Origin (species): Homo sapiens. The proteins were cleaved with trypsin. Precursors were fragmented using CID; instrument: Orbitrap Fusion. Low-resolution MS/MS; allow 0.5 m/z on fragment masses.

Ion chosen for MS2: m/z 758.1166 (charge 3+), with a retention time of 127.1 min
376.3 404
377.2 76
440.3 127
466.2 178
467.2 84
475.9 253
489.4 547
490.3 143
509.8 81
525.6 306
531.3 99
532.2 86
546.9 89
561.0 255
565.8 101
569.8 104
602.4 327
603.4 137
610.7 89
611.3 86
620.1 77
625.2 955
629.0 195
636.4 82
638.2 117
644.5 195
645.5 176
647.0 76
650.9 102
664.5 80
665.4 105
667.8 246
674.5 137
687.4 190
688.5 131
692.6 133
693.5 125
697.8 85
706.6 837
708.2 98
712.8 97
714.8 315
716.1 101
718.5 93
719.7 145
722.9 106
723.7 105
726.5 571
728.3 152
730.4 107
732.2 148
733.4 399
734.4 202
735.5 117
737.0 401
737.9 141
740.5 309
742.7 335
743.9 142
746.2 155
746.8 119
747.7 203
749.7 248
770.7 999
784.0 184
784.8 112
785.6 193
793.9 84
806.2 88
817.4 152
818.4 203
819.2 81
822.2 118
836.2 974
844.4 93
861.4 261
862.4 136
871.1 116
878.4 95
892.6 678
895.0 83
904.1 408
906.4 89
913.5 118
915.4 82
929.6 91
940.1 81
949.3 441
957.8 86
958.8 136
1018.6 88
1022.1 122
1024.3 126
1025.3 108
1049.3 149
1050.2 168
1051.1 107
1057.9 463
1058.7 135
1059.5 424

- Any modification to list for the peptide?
  Reportable modification: yes; a TMT 6/10/11-plex tag on the N-terminus, a TMT 6/10/11-plex tag on K2 and a TMT 6/10/11-plex tag on K13.

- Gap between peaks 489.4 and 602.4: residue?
  Peak-to-peak difference 113.0; matches leucine or isoleucine (L/I), residue mass 113.1.

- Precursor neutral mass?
  2271.328 Da. Working: subtract the proton mass 1.00728 from the m/z, then multiply by 3.

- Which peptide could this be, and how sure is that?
  [TMT6plex]-YK[TMT6plex]EAVAQYQMIIK[TMT6plex]
Estimated confidence: 99%

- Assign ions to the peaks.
  m/z 376.3: y1
m/z 489.4: y2
m/z 602.4: y3
m/z 733.4: y4
m/z 861.4: y5
m/z 475.9: b4 2+
m/z 525.6: b5 2+
m/z 561.0: b6 2+
m/z 625.2: b7 2+
m/z 706.6: b8 2+
m/z 770.7: b9 2+
m/z 836.2: b10 2+
m/z 892.6: b11 2+
m/z 949.3: b12 2+
m/z 377.2: y1 isotope
m/z 490.3: y2 isotope
m/z 603.4: y3 isotope
m/z 734.4: y4 isotope